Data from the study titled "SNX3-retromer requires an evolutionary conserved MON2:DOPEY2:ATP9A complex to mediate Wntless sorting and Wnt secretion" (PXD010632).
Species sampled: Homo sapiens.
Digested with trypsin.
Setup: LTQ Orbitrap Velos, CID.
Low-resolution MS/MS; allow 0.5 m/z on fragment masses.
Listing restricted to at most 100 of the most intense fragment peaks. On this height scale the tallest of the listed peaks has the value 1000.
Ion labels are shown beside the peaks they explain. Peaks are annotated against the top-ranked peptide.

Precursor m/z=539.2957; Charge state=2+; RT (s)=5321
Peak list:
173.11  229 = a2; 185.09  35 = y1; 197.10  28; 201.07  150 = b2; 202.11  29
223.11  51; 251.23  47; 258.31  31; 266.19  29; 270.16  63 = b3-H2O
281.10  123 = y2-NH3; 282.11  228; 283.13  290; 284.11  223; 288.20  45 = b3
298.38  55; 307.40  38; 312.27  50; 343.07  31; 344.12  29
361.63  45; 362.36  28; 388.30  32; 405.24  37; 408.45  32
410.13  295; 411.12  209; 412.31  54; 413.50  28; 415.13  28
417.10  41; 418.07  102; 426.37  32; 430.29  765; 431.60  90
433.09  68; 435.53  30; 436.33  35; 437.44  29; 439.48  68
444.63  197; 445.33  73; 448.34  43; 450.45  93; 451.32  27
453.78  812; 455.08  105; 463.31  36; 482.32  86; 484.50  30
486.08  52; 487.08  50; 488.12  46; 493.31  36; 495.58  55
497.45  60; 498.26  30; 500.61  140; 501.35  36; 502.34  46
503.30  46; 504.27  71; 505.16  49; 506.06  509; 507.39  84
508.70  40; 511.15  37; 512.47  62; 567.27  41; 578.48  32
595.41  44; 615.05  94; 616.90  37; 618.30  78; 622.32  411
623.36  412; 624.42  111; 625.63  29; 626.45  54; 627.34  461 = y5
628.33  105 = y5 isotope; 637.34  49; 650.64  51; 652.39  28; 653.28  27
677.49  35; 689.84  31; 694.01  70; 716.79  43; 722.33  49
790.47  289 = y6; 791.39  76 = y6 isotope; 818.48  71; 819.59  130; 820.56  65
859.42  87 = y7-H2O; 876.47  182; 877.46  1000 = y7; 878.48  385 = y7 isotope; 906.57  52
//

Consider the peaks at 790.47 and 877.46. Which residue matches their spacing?
They sit 86.99 apart, and that matches serine (S) (residue mass 87.03).

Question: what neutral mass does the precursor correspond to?
M = (m/z − 1.00728) × 2 = 1076.577 Da.

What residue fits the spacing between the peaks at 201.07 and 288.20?
Peak-to-peak difference 87.13; matches serine (S), residue mass 87.03.

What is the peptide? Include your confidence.
- SLSYSEILR[Label:13C(6)15N(4)] 99%

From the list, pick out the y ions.
y1, y5, y6 and y7.

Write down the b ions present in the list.
b2 and b3.